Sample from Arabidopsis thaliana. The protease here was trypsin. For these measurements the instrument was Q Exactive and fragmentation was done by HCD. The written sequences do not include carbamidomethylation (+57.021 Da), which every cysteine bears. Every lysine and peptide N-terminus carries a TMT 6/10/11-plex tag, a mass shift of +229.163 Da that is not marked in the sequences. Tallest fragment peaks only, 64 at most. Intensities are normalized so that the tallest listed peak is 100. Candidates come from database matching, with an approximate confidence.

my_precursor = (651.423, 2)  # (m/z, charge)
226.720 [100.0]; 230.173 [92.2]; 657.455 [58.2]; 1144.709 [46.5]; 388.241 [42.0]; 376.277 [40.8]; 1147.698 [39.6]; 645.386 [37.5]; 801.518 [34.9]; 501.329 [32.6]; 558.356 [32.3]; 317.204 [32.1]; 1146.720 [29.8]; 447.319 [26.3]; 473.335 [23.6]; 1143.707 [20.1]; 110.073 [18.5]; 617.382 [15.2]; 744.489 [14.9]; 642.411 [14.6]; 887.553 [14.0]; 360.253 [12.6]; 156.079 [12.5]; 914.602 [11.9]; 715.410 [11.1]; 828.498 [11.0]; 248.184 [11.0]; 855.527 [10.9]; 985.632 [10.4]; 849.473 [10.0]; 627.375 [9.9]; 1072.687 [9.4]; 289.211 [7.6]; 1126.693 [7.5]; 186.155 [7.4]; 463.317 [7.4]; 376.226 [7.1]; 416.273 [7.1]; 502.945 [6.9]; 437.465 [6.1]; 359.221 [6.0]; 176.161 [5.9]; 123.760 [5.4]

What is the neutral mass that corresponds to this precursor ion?
It comes to 1300.831 Da, via (m/z − 1.00728) × 2.

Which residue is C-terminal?
K, lysine.

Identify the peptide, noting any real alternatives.
1) SALGSPLAK, 99%

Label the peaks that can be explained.
mz,ion
376.28,y1
447.32,y2
657.46,y4
744.49,y5
801.52,y6
914.60,y7
985.63,y8
317.20,b1
388.24,b2
501.33,b3
558.36,b4
645.39,b5
855.53,b7
627.38,b5-H2O
289.21,a1
360.25,a2
473.34,a3
617.38,a5
642.41,parent-H2O++
230.17,whole tag

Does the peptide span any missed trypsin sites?
Missed cleavages: none.

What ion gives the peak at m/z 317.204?
The signal at m/z 317.204 corresponds to b1, namely the first residue (S), charge 1+.

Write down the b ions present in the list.
b1, b2, b3, b4, b5 and b7.